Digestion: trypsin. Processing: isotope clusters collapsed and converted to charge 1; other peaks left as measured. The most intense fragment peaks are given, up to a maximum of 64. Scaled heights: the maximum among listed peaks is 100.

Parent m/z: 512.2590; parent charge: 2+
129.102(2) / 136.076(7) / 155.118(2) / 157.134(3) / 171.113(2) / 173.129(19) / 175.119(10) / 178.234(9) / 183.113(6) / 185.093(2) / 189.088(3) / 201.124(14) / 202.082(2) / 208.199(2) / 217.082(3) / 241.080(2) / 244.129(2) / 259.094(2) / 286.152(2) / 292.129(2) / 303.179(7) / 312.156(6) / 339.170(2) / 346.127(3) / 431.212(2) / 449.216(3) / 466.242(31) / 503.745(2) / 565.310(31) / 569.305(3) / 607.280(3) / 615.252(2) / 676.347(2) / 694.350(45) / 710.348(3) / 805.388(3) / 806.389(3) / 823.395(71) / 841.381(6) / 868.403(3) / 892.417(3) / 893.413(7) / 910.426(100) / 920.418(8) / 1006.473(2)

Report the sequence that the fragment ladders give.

Precursor m/z = 512.2590, charge = 2+, neutral mass = 1022.503 Da.

y series, read from the C-terminus, beginning at water plus a proton (19.018):
y1 175.119: +156.101 = R
y2 303.179: +128.060 = Q
y3 466.242: +163.063 = Y
y4 565.310: +99.068 = V
y5 694.350: +129.040 = E
y6 823.395: +129.045 = E
y7 910.426: +87.031 = S
The whole peptide (MH+) lies 113.08 above the last y ion, matching L/I

The match is LSEEVYQR (calculated mass 1022.503 Da). The masses do not tell L from I, so that choice is not read from the ladders.

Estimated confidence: very strong
Fragment matches: {"y7": 910.426, "y6": 823.395, "y5": 694.350, "y4": 565.310, "y3": 466.242, "a2": 173.129, "b2": 201.124, "y1": 175.119, "Y immonium": 136.076, "y2": 303.179, "b3-H2O": 312.156, "b2-H2O": 183.113, "SEE internal": 346.127, "SE-CO internal": 189.088, "y7-H2O": 892.417, "y3-NH3": 449.216, "y6-H2O iso1": 806.389, "y6-H2O": 805.388, "SE internal": 217.082, "y5-NH3++": 339.170, "parent-NH3++": 503.745, "y5-H2O": 676.347, "YQ internal": 292.129, "EE internal": 259.094, "EE-H2O internal": 241.080, "y2-NH3": 286.152}